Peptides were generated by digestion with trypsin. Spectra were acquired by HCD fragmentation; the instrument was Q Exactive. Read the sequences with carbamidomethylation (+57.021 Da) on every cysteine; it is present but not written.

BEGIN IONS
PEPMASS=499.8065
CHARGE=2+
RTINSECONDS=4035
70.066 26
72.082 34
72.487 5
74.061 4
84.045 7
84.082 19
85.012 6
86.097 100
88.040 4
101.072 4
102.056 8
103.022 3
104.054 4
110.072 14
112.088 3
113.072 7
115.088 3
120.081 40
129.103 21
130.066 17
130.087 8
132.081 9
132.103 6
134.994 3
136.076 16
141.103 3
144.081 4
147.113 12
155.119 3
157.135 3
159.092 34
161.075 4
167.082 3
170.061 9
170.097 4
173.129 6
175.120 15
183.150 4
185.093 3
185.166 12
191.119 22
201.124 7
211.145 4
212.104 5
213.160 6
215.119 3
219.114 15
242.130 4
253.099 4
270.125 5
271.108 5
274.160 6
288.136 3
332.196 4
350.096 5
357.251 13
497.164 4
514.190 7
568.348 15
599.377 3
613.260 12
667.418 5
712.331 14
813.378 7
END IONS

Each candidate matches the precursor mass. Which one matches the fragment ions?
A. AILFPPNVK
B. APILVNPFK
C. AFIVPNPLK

Chosen: C (AFIVPNPLK). In terms of matched b and y ions, the counts are 1 for A, 1 for B and 6 for C.

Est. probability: 0.99
Assignments:
- imm(P), 70.066
- imm(V), 72.082
- imm(K-17), 84.082
- imm(L/I), 86.097
- imm(F), 120.081
- y1-18, 129.103
- y1-17, 130.087
- y1, 147.113
- internal-PL-28, 183.150
- internal-IV-28, 185.166
- a2, 191.119
- internal-PL, 211.145
- internal-PN, 212.104
- internal-IV, 213.160
- b2, 219.114
- b3, 332.196
- y3, 357.251
- y5, 568.348
- y6, 667.418